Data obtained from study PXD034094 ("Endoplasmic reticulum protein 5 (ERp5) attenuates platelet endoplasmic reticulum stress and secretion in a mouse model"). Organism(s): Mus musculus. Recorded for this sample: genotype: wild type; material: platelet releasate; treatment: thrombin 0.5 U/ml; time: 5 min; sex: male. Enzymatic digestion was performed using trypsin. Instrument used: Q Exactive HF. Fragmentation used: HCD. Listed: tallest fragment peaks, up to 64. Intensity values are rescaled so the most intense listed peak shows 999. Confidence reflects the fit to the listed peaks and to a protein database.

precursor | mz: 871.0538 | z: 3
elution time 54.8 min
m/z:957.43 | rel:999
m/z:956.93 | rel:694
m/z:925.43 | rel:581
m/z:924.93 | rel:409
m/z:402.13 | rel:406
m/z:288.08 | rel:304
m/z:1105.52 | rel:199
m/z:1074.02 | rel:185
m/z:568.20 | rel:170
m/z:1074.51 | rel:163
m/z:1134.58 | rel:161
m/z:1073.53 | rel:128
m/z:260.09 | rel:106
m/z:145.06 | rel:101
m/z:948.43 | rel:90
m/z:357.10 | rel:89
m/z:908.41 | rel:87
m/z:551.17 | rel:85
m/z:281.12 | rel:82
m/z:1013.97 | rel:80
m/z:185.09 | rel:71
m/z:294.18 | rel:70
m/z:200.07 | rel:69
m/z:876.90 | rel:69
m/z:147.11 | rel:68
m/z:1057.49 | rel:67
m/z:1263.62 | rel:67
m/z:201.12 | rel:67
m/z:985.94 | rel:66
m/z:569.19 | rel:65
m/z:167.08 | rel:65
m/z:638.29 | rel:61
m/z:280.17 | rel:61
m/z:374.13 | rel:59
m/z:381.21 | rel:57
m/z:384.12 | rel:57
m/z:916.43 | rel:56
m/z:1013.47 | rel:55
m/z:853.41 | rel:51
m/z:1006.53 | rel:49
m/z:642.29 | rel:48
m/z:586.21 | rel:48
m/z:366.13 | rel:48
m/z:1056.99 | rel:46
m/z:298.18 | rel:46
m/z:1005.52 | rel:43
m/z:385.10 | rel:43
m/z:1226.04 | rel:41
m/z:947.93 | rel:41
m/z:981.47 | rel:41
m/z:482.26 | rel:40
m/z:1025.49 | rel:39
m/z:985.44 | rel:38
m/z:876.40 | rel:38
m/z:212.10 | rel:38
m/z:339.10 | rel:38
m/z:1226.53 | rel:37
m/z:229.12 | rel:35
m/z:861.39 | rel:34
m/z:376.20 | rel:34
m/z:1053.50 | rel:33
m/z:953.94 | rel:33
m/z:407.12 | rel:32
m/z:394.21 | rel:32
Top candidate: [+57.0215]-DDNPSLPPFERPEAEAM[+15.9949]C[+57.0215]TSFK
Confidence: low, 50%
Competing matches: DD[+57.0215]NPSLPPFERPEAEAM[+15.9949]C[+57.0215]TSFK, very low, 10%; D[+57.0215]DNPSLPPFERPEAEAM[+15.9949]C[+57.0215]TSFK, very low, 10%
Identified fragments for the first candidate: {"145.06": "a1", "147.11": "y1", "167.08": "internal-PS-H2O", "185.09": "internal-PS", "201.12": "internal-SL", "212.10": "internal-NP", "260.09": "a2", "280.17": "internal-PSL-H2O", "288.08": "b2", "294.18": "y2", "298.18": "internal-PSL", "374.13": "a3", "381.21": "y3", "384.12": "b3-H2O", "385.10": "b3-NH3", "402.13": "b3", "482.26": "y4", "568.20": "b5-H2O", "569.19": "b5-NH3", "586.21": "b5", "642.29": "y5", "876.40": "b15++", "876.90": "b15++ M+1", "908.41": "y15++", "924.93": "y16-CH4SO++", "925.43": "y16-CH4SO++ M+1", "947.93": "y16-H2O++", "948.43": "y16-NH3++", "956.93": "y16++", "957.43": "y16++ M+1", "981.47": "y17-CH4SO++", "985.44": "b17++", "985.94": "b17++ M+1", "1013.47": "y17++", "1013.97": "y17++ M+1", "1056.99": "y18++", "1057.49": "y18++ M+1", "1105.52": "y19++"}